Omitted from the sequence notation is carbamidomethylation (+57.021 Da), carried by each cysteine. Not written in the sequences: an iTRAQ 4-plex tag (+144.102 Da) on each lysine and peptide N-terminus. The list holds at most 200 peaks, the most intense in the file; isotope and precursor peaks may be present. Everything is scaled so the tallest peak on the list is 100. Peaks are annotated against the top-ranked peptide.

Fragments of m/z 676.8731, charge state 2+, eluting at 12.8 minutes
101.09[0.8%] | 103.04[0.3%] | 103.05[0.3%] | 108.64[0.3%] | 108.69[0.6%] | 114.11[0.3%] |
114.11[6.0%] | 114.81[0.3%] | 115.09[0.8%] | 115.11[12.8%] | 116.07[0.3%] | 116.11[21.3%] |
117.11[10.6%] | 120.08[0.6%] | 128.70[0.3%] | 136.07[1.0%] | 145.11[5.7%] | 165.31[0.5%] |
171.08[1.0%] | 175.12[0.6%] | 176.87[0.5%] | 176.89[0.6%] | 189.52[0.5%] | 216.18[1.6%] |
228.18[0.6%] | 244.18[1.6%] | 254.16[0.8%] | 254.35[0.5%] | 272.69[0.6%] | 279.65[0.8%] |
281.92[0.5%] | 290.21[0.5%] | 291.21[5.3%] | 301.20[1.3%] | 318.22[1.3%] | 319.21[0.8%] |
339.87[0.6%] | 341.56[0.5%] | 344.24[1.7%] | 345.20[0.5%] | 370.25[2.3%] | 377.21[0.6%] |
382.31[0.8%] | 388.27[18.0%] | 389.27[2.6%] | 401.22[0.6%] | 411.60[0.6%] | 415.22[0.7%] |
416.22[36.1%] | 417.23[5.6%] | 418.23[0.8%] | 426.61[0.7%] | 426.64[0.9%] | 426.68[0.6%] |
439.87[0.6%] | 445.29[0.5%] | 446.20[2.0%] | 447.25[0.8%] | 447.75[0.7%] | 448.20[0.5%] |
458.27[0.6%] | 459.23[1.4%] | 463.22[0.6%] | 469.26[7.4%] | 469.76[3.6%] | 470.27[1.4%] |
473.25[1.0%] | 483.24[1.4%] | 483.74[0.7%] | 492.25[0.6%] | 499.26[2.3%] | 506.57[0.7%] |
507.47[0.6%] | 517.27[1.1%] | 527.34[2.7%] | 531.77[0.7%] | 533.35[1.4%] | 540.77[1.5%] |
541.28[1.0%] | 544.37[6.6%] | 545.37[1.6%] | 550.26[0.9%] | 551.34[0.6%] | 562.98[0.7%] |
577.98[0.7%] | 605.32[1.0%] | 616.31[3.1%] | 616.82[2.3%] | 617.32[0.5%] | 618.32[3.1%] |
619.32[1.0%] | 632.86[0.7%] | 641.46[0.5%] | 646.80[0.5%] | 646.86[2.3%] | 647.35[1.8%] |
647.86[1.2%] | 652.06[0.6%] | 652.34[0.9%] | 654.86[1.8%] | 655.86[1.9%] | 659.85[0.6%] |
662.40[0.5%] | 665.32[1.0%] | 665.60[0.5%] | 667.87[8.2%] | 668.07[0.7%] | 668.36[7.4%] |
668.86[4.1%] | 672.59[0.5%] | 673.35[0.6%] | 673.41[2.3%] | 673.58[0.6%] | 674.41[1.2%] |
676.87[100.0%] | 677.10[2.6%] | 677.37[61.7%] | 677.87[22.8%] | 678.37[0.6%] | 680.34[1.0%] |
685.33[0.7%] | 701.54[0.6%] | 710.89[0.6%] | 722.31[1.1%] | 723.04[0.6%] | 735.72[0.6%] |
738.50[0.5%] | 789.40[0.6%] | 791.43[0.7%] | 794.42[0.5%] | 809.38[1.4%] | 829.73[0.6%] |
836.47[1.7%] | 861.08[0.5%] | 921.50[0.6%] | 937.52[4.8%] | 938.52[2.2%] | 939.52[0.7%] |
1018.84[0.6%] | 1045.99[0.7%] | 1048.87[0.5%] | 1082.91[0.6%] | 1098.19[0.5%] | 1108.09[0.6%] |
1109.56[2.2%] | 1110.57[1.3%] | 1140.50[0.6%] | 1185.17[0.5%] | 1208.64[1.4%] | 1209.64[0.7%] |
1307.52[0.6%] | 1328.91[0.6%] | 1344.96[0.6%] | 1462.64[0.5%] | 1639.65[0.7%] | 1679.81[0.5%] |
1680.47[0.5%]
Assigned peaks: 114.11 (tag reporter), 114.11 (tag reporter), 115.11 (tag reporter), 116.11 (tag reporter), 117.11 (tag reporter), 136.07 (imm(Y)), 145.11 (tag ion), 216.18 (a1), 244.18 (b1), 254.16 (int(RP)), 291.21 (y1), 301.20 (b2), 370.25 (y2-H2O), 388.27 (y2), 389.27 (y2+i), 416.22 (b3), 417.23 (b3+i), 418.23 (b3+2i), 469.26 (y6^2), 469.76 (y6^2+i), 470.27 (y6^2+2i), 483.24 (b7^2), 483.74 (b7^2+i), 499.26 (b4-H2O), 517.27 (b4), 527.34 (y3-NH3), 531.77 (b8^2), 544.37 (y3), 545.37 (y3+i), 550.26 (int(TYER)), 652.34 (a5), 667.87 (precursor-H2O^2), 668.36 (precursor-H2O^2+i), 668.86 (precursor-H2O^2+2i), 673.41 (y4), 674.41 (y4+i), 676.87 (precursor^2), 677.37 (precursor^2+i), 677.87 (precursor^2+2i), 678.37 (precursor^2+3i), 680.34 (b5), 809.38 (b6), 836.47 (y5), 937.52 (y6), 938.52 (y6+i), 939.52 (y6+2i), 1109.56 (y8), 1110.57 (y8+i)
Sequences that fit:
  VGDTYERPK - confident, 99%
Formula: C54[13C]6H97N15[15N]2O18; Calculated monoisotopic mass: 1351.7339 Da; Intensity explained: 82%; Cleavages seen: 8 of 8; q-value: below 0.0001; Organism: Homo sapiens

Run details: Taxon: Homo sapiens. Experimental condition: material: brain vessel tissue; groups in itraq mix: control and three intracranial aneurysm subgroups (pooled). Proteins were subjected to digestion with trypsin. Acquisition: HCD on LTQ Orbitrap.